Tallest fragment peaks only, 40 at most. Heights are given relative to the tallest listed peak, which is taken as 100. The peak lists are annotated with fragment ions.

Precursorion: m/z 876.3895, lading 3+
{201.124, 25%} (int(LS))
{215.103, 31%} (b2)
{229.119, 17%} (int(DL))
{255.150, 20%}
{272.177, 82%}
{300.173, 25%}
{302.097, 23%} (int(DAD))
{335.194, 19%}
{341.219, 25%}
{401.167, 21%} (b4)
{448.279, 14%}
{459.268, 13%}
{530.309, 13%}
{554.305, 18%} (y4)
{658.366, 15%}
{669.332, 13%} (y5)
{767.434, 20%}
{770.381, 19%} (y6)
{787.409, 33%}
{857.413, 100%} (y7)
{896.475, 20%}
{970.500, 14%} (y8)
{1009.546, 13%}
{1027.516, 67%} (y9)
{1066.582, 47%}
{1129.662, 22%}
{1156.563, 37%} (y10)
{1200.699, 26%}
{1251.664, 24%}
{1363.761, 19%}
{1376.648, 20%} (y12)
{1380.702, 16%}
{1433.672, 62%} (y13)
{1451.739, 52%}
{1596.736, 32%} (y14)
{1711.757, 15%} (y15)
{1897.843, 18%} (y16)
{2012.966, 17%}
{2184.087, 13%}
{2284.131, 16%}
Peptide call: VDADLSEWDYGGYEGISTDEIHR (99%)
Molecular formula: C114H163N29O43 | Calculated monoisotopic mass: 2626.1460 Da | Precursor error: +0.3 ppm | Explained intensity: 48% | Backbone bonds with an ion: 14 of 22 | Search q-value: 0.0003 | Protein: Phosphoserine phosphatase 1 (pspA5, A0ABY3Z7R3) | Protein positions: 73-95 | Protein's organism: Streptomyces rimosus | Precursor neutral mass: 2626.147 Da | Residues whose order the peaks leave open: V1-D2, A3-D4, L5-E7, G12-Y13, E20-R23

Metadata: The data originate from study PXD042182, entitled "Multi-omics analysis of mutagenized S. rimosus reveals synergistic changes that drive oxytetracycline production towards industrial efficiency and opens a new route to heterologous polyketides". The sample was taken from Streptomyces rimosus subsp. rimosus. Sample conditions: material: cells. Cleavage enzyme: trypsin. Instrument of acquisition: Q Exactive HF. Peaks come from MaxQuant's processed lists, in which most multiply charged fragments are given as 1+.